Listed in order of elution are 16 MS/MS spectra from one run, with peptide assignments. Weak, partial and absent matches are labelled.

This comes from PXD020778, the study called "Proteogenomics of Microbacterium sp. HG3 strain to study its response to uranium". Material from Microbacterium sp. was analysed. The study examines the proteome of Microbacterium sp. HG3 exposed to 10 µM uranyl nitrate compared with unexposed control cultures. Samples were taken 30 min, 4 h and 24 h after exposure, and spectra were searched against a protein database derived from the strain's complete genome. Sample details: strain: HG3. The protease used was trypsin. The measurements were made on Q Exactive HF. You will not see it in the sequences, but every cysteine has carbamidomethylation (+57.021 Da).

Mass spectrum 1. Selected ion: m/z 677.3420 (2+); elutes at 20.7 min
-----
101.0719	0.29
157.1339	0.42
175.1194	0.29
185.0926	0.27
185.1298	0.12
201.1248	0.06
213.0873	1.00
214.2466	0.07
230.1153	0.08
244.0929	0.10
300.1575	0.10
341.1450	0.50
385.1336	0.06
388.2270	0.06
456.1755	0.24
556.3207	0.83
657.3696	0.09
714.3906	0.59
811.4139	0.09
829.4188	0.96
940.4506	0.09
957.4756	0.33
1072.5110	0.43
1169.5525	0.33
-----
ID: no peptide assigned

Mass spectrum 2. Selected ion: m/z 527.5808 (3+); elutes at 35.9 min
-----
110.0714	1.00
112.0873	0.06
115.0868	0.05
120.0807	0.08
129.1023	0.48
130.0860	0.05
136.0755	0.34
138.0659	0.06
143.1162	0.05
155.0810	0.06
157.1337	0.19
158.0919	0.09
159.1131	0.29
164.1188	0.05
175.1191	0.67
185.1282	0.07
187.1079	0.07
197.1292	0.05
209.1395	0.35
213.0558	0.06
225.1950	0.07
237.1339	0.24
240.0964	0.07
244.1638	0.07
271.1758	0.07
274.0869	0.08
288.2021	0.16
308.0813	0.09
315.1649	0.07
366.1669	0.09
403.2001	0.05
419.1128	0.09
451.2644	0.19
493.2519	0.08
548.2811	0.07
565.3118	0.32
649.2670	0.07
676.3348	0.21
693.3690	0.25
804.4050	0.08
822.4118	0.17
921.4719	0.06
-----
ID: no peptide assigned

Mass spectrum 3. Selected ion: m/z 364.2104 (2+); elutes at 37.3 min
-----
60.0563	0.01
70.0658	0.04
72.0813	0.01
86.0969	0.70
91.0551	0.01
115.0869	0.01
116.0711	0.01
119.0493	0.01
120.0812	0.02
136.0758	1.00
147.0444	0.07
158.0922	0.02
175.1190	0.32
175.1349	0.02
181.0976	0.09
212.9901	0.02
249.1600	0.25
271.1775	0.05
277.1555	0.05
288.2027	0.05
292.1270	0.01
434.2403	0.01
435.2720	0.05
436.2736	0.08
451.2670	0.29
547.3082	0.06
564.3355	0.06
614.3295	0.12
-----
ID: no peptide assigned

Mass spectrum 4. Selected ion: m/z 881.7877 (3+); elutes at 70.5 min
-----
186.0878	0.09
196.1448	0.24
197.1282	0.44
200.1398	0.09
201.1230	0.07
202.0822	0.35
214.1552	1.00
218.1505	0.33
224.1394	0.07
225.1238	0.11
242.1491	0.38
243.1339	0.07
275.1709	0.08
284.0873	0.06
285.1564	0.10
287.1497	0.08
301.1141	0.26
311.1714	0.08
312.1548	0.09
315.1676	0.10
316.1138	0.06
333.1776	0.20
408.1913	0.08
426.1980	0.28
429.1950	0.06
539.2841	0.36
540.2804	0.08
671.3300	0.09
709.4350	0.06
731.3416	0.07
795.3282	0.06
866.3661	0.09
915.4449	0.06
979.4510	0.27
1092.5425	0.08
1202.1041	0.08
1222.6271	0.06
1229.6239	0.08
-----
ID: unidentified

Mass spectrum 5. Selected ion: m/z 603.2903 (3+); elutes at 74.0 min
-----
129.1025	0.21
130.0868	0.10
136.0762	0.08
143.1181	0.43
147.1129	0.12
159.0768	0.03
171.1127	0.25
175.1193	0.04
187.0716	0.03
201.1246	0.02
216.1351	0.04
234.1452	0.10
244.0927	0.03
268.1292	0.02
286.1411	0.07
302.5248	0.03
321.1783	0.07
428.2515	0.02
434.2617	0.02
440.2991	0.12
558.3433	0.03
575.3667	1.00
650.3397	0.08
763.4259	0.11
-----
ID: unknown

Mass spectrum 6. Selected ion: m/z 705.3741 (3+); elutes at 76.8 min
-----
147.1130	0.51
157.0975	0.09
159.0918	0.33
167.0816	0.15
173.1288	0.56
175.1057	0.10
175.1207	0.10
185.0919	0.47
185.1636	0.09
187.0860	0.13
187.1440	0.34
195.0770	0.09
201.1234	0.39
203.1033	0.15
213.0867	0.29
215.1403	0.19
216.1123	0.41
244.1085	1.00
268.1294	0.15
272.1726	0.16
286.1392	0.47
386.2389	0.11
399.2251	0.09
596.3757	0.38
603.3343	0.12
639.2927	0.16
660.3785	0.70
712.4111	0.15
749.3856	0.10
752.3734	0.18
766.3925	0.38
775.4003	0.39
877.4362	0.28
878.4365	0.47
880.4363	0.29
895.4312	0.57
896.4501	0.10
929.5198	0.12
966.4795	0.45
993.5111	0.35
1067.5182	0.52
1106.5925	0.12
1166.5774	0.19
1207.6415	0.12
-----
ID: no confident match

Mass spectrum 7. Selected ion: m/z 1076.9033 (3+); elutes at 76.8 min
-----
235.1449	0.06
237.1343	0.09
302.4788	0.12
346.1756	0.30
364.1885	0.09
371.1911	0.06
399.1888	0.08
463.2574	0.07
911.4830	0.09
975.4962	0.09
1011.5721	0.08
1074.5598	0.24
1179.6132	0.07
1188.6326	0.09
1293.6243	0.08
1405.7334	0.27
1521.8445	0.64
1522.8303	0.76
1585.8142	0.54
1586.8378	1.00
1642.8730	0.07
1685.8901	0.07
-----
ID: unknown
Several fragments fit a peptide of similar m/z: LSYVNSDKGITNLHVPSDVIVDASM[+15.9949]PALVR [z=3] - b3 364.19, b4 463.26, y9 975.50, y10 1074.56, b13 1405.73

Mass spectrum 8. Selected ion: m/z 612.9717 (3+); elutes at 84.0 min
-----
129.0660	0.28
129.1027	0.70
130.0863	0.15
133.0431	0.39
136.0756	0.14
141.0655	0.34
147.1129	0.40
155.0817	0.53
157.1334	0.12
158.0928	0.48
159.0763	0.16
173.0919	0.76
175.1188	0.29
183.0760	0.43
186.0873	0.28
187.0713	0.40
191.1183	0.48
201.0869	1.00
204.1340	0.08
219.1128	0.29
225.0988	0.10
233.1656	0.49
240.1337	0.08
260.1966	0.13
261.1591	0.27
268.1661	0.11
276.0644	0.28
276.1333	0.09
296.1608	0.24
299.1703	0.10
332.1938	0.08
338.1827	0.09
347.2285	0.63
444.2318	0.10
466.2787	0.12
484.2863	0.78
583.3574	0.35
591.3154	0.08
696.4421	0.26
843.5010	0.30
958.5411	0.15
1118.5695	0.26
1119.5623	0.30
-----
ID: no confident match
Several fragments fit a peptide of similar m/z: EALFAGECDFLVHSLK [z=3] - y1 147.11, b2 201.09, y2 260.20, y3 347.23, y4 484.29, y5 583.36, y6 696.44, y8 958.54, y9 1118.57

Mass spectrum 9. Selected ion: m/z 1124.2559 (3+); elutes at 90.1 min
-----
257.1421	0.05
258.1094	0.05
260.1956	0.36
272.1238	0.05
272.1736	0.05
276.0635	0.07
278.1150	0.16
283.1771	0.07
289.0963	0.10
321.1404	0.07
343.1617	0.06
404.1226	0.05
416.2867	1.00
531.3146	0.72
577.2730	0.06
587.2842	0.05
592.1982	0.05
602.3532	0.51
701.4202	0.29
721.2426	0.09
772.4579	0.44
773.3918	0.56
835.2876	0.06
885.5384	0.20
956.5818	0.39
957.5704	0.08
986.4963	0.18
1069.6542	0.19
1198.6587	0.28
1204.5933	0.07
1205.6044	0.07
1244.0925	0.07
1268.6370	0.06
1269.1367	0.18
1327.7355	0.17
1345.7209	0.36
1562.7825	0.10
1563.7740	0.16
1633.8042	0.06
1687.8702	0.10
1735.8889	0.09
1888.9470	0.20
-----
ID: no reliable match

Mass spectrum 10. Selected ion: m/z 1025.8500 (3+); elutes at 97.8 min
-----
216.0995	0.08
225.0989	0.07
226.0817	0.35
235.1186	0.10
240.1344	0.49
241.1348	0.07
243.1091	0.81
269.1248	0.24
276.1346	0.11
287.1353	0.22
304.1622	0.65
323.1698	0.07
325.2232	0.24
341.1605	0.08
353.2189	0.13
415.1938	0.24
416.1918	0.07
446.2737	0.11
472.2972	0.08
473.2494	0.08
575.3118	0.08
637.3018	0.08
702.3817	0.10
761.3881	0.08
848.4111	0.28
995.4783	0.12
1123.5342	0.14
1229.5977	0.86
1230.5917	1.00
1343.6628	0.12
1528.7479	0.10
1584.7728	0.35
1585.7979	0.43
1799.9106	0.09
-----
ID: no confident match
Several fragments fit a peptide of similar m/z: ATNQPAAIFQSFTIGGQLPHFSGEEGTLR [z=3] - b3 287.14, b4 415.19, y4 446.27, y5 575.31, y8 848.41, y9 995.48, y11 1229.60, y15 1584.77

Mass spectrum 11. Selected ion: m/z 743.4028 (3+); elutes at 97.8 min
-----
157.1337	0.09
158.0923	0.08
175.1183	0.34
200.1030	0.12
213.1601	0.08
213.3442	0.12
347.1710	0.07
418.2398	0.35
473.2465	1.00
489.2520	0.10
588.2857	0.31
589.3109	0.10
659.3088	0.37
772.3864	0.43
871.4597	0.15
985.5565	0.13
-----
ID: none found
Several fragments fit a peptide of similar m/z: AAGFAAVVSGAGPSVLVLADGPGSR [z=3] - y1 175.12, b3 200.10, b4 347.17, y5 473.25, y7 659.31, y9 871.46

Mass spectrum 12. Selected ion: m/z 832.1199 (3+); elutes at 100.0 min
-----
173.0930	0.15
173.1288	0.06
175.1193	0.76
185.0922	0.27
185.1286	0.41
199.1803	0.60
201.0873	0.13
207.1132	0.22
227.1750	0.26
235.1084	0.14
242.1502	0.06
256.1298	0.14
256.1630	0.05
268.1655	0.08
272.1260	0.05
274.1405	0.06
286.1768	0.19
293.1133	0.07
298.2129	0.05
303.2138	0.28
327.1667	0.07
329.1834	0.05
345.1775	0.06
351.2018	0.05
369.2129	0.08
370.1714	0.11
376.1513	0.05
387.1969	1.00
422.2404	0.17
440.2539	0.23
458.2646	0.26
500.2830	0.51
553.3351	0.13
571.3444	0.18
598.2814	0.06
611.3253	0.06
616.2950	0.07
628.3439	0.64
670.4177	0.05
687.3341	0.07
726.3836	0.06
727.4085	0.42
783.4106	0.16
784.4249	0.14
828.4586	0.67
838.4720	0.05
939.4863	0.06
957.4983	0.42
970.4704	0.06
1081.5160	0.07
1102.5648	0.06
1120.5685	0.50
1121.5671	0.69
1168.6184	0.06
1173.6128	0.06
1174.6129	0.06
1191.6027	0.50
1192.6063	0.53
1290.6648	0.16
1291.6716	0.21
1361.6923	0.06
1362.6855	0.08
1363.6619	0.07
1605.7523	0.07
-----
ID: no peptide assigned

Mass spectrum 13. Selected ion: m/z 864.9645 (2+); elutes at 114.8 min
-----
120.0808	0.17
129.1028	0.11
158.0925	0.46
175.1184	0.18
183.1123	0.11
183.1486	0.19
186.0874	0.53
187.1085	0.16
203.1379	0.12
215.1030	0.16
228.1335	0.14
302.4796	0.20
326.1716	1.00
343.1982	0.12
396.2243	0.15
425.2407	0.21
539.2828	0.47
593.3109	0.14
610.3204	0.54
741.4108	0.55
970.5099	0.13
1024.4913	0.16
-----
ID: unknown

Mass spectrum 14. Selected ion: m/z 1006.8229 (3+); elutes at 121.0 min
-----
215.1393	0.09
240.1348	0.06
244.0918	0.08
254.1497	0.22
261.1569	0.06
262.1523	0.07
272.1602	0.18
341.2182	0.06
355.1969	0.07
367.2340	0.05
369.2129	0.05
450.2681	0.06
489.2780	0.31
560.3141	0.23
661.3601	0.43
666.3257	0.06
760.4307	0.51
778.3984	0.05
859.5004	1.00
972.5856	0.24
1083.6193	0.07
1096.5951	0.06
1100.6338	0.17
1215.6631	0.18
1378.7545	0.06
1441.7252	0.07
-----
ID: no peptide assigned

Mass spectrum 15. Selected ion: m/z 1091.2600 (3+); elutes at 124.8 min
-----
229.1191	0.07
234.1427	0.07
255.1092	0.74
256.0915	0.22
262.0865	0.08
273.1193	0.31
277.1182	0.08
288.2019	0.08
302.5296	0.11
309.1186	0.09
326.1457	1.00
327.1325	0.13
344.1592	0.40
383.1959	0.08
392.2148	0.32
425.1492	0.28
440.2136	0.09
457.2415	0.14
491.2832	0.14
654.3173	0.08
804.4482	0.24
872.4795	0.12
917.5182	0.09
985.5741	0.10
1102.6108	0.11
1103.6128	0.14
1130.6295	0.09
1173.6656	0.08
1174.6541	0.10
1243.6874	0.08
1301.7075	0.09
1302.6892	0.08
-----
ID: not identified

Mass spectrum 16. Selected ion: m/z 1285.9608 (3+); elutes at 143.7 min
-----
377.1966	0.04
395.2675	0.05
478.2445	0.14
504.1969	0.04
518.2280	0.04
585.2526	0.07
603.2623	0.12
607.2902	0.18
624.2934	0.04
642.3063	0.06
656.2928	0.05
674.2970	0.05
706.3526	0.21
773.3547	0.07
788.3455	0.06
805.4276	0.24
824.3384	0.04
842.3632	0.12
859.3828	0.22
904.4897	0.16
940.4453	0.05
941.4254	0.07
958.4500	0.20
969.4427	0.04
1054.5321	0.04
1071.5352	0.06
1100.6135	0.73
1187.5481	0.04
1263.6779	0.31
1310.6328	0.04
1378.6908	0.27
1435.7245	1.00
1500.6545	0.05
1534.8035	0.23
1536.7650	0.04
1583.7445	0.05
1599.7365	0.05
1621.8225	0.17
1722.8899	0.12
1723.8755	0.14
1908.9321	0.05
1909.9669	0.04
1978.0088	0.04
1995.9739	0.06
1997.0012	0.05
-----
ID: not identified